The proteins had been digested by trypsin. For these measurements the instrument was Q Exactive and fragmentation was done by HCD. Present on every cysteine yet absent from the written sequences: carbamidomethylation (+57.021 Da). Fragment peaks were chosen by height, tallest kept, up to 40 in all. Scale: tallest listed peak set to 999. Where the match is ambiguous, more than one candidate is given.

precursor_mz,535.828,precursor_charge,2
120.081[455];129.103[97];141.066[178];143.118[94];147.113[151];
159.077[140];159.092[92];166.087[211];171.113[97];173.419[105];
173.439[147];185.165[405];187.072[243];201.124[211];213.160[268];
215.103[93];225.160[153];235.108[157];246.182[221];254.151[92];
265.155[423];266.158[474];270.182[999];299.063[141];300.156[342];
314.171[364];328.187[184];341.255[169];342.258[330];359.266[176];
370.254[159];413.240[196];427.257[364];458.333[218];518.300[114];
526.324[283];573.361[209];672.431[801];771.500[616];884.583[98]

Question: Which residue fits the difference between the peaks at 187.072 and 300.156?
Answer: Observed difference: 113.084. Matching residue: leucine or isoleucine (L/I). Residue mass: 113.084.

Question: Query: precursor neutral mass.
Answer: Neutral mass = 2 × (m/z − 1.00728) = 1069.641 Da.

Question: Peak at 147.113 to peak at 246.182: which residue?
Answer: Gap of 99.069 observed, consistent with residue mass 99.068 for valine (V).

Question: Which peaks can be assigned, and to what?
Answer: {"y1 +K": 147.11, "y2 +V": 246.18, "y3 +L": 359.27, "y4 +V": 458.33, "y5 +D": 573.36, "y6 +V": 672.43, "y7 +V": 771.50, "y8 +I": 884.58, "b2 +AD": 187.07, "b3 +I": 300.16, "y1-18": 129.10, "y3-18": 341.26, "a2": 159.08, "internal VVD": 314.17, "internal DIV": 328.19, "internal VVDV": 413.24, "internal DIVV": 427.26}

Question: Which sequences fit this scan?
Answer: ADIVVDVLVK
Chance of being right: 0.99

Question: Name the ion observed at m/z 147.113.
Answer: You are looking at y1 at m/z 147.113, which corresponds to the last residue (K), charge 1+.

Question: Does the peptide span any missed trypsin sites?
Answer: No missed sites.